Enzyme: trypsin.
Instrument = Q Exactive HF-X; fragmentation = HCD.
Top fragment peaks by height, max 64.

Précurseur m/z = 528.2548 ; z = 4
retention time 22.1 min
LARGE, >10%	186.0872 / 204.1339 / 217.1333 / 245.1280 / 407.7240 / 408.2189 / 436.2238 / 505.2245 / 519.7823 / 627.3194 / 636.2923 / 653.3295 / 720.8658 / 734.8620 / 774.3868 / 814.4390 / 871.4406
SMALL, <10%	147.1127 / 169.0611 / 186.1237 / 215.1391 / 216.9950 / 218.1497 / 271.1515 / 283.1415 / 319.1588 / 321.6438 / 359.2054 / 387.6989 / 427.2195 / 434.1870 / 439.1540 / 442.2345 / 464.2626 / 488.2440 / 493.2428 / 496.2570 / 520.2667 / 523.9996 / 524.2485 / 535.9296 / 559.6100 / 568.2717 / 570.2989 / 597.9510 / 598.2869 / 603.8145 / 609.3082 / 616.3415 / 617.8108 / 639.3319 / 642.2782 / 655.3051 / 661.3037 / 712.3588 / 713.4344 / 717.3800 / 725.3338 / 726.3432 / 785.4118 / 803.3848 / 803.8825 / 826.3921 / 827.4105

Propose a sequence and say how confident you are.
NRHPGWSRGSVAYHADDGK, 0.99

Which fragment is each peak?
147.1127 -> y1 | 186.1237 -> y2-H2O | 204.1339 -> y2 | 271.1515 -> b2 | 319.1588 -> y3 | 321.6438 -> y6 2+ | 434.1870 -> y4 | 439.1540 -> internal HADD | 496.2570 -> b8 2+ | 505.2245 -> y5 | 523.9996 -> precursor-NH3 4+ | 524.2485 -> precursor-NH3 4+ isotope | 535.9296 -> b14 3+ | 559.6100 -> b15 3+ | 568.2717 -> b10 2+ | 597.9510 -> b16 3+ | 598.2869 -> b16 3+ isotope | 617.8108 -> b11 2+ | 636.2923 -> b17 3+ | 642.2782 -> y6 | 653.3295 -> b12 2+ | 655.3051 -> b18 3+ | 726.3432 -> b13-NH3 2+ | 734.8620 -> b13 2+ | 803.3848 -> b14 2+ | 803.8825 -> b14 2+ isotope
Likely also present: ELPTKEPSR (2+), giving 359.2054 -> y3 | 488.2440 -> y4 | 616.3415 -> y5 | 814.4390 -> y7